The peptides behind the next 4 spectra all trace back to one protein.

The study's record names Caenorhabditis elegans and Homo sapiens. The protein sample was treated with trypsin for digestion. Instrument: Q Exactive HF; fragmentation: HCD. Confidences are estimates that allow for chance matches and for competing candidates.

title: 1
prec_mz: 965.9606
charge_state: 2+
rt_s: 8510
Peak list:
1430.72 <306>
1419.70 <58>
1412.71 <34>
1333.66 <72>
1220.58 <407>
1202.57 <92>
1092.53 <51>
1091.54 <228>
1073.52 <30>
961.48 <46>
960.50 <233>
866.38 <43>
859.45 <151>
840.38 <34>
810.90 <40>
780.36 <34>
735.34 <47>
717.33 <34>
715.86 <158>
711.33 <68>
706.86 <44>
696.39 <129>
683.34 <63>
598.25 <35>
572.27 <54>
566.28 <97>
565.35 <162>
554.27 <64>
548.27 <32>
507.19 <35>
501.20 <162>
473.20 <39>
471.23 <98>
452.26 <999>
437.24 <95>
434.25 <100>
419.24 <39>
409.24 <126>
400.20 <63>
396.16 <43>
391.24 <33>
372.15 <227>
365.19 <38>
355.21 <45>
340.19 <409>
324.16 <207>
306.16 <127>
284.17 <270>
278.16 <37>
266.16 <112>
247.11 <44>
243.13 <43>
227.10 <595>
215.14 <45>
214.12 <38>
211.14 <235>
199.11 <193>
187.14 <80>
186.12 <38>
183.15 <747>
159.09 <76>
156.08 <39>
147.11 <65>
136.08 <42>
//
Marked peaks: 147.11: y1 +K, 284.17: y2 +H, 355.21: y3 +A, 452.26: y4 +P, 565.35: y5 +L, 696.39: y6 +M, 859.45: y7 +Y, 960.50: y8 +T, 1091.54: y9 +M, 1220.58: y10 +E, 1333.66: y11 +I, 1430.72: y12 +P, 715.86: y12++, 372.15: b3 +[Gln->pyro-Glu]-QYP, 501.20: b4 +E, 598.25: b5 +P, 711.33: b6 +I, 840.38: b7 +E, 266.16: y2-H2O, 434.25: y4-H2O, 1073.52: y9-H2O, 1202.57: y10-H2O, 1412.71: y12-H2O, 706.86: y12-H2O++, 247.11: a2, 473.20: a4, 683.34: a6, 183.15: int PI-CO, 199.11: int PE-CO, 211.14: int PI, 215.14: int IE-CO, 227.10: int PE, 243.13: int IE, 306.16: int PAH, 324.16: int PEP, 340.19: int EPI, 396.16: int MTY, 419.24: int LPAH, 437.24: int PEPI, 471.23: int PIEM, 566.28: int PEPIE, 572.27: int PIEMT, 735.34: int PIEMTY, 136.08: Y immonium
Shortlist:
- [Gln->pyro-Glu]-QYPEPIEMTYMLPAHK | very high, 99%

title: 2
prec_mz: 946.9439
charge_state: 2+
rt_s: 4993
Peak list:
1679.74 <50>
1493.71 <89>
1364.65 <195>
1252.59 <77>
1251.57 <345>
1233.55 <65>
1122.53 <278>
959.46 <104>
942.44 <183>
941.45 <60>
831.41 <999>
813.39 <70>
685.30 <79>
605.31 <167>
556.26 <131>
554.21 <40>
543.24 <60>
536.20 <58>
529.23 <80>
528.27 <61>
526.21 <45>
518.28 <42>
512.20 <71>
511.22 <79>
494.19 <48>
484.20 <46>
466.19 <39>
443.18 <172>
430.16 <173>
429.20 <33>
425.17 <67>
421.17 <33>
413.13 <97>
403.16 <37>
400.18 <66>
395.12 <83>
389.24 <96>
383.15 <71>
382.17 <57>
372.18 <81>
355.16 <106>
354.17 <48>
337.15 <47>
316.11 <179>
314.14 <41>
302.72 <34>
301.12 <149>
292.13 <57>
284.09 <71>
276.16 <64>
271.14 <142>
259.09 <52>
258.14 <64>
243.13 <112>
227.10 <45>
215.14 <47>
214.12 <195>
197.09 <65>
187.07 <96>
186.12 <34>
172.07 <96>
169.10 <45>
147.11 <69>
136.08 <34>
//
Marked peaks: 147.11: y1 +K, 276.16: y2 +E, 389.24: y3 +I, 518.28: y4 +E, 605.31: y5 +S, 831.41: y7 +PE, 959.46: y8 +Q, 1122.53: y9 +Y, 1251.57: y10 +E, 1364.65: y11 +I, 1493.71: y12 +E, 214.12: b2 +VN, 271.14: b3 +G, 400.18: b4 +E, 529.23: b5 +E, 258.14: y2-H2O, 813.39: y7-H2O, 941.45: y8-H2O, 942.44: y8-NH3, 1233.55: y10-H2O, 197.09: b2-NH3, 382.17: b4-H2O, 383.15: b4-NH3, 511.22: b5-H2O, 512.20: b5-NH3, 186.12: a2, 172.07: int NG, 187.07: int GE, 215.14: int EI-CO, 227.10: int PE, 243.13: int EI, 259.09: int EE, 292.13: int YQ, 301.12: int NGE, 314.14: int PES, 316.11: int GEE, 337.15: int QPE-H2O, 355.16: int QPE, 421.17: int EYQ, 429.20: int GEEI, 430.16: int NGEE, 443.18: int PESE, 556.26: int PESEI, 685.30: int PESEIE, 136.08: Y immonium
Shortlist:
- VNGEEIEYQPESEIEK | very high, 99%

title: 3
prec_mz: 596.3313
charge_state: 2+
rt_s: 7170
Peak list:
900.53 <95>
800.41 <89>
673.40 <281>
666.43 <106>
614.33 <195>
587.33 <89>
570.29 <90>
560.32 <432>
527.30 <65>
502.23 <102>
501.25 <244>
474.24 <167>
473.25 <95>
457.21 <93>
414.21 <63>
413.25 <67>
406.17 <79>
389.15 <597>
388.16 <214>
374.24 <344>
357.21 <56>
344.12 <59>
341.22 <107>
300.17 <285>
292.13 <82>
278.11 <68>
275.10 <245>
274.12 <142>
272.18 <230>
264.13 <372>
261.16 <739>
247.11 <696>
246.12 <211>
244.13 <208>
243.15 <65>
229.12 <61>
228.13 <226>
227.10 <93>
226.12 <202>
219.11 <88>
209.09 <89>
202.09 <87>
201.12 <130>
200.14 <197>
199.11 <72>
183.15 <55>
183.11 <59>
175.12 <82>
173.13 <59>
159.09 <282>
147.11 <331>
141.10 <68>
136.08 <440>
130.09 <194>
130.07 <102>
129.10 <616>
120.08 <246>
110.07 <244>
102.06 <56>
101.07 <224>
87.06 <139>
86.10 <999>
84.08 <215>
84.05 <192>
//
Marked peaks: 147.11: y1 +K, 261.16: y2 +N, 374.24: y3 +L, 560.32: y4 +W, 673.40: y5 +I, 900.53: y7 +NI, 292.13: b2 +QY, 406.17: b3 +N, 129.10: y1-H2O, 130.09: y1-NH3, 243.15: y2-H2O, 244.13: y2-NH3, 357.21: y3-NH3, 274.12: b2-H2O, 275.10: b2-NH3, 388.16: b3-H2O, 389.15: b3-NH3, 501.25: b4-H2O, 502.23: b4-NH3, 614.33: b5-H2O, 800.41: b6-H2O, 101.07: a1, 264.13: a2, 587.33: precursor-H2O++, 200.14: int NI-CO, 228.13: int NI, 272.18: int IW-CO, 278.11: int YN, 300.17: int IW, 341.22: int NII, 413.25: int IIW, 414.21: int WLN, 527.30: int NIIW, 84.05: Q-NH3 immonium, 84.08: K-NH3 immonium, 86.10: L/I immonium, 87.06: N immonium, 136.08: Y immonium, 159.09: W immonium
Shortlist:
- QYNIIWLNK | very high, 99%

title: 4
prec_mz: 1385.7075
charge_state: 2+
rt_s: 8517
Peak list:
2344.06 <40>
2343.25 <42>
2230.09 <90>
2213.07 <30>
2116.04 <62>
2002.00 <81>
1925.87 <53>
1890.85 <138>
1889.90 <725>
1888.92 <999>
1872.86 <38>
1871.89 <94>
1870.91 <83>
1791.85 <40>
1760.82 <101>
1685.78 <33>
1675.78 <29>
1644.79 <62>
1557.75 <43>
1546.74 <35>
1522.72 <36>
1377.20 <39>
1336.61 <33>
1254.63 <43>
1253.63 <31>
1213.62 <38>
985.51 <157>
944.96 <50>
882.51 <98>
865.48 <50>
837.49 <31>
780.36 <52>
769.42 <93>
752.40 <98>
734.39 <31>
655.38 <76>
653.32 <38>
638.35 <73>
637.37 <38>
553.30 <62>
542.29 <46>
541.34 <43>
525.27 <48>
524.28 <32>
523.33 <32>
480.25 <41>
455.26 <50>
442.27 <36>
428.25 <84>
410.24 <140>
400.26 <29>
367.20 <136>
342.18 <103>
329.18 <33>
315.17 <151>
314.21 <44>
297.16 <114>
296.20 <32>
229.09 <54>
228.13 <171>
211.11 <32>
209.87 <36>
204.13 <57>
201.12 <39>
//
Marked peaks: 204.13: y2 +GK, 367.20: y3 +Y, 553.30: y5 +SV, 985.51: y8 +RFE, 1213.62: y10 +ID, 1557.75: y13 +SQE, 1644.79: y14 +S, 1791.85: y15 +F, 1888.92: y16 +P, 944.96: y16++, 2002.00: y17 +I, 2116.04: y18 +N, 2230.09: y19 +N, 228.13: b2 +VQ, 315.17: b3 +S, 428.25: b4 +L, 541.34: b5 +L, 655.38: b6 +N, 769.42: b7 +N, 882.51: b8 +I, 1870.91: y16-H2O, 1871.89: y16-NH3, 2213.07: y19-NH3, 211.11: b2-NH3, 297.16: b3-H2O, 410.24: b4-H2O, 523.33: b5-H2O, 637.37: b6-H2O, 638.35: b6-NH3, 752.40: b7-NH3, 865.48: b8-NH3, 400.26: a4, 1377.20: precursor-NH3++, 201.12: int SL, 229.09: int NN, 296.20: int SLL-H2O, 314.21: int SLL, 329.18: int QSL, 342.18: int LNN, 442.27: int QSLL, 455.26: int LLNN
Shortlist:
- VQSLLNNIPFSSQEIDRFESVYGK | very high, 99%

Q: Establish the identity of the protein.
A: Vitellogenin-6 (vit-6, P18948, Caenorhabditis elegans).